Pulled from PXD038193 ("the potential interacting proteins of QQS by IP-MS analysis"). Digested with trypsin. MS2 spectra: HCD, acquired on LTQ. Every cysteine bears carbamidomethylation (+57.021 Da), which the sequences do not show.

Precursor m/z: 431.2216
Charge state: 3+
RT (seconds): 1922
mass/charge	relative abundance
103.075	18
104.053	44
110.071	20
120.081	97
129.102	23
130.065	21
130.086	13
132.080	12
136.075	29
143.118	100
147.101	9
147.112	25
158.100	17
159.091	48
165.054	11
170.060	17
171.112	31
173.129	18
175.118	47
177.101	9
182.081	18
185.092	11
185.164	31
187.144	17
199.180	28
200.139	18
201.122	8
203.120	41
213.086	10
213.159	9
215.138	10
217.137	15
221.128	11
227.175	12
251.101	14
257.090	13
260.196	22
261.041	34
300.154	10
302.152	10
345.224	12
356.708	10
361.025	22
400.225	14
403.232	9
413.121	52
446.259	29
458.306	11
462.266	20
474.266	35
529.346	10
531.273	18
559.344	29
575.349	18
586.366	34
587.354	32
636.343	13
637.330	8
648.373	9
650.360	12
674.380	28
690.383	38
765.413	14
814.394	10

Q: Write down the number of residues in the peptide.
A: A total of 11 residues.

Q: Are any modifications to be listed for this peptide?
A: No, there is none to report.

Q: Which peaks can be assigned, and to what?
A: 175.118 -> y1 +R | 462.266 -> y4 +SSL | 575.349 -> y5 +L | 356.708 -> y6++ +H | 400.225 -> y7++ +S | 531.273 -> y9++ +FD | 203.120 -> a2 | 104.053 -> imm M | 110.071 -> imm H | 120.081 -> imm F

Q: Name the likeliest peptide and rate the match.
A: MVFDSHLSSLR
Probability correct: 0.99

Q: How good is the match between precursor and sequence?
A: The theoretical value, m/z 431.2203, yields a relative error of +3.0 ppm.

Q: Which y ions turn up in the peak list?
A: y1, y4, y5, y6, y7 and y9.

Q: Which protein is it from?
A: Vacuolar protein sorting-associated protein 52 A (VPS52, Q94KD3), residues 468 to 478 (not unique: other genes encoding it, 3).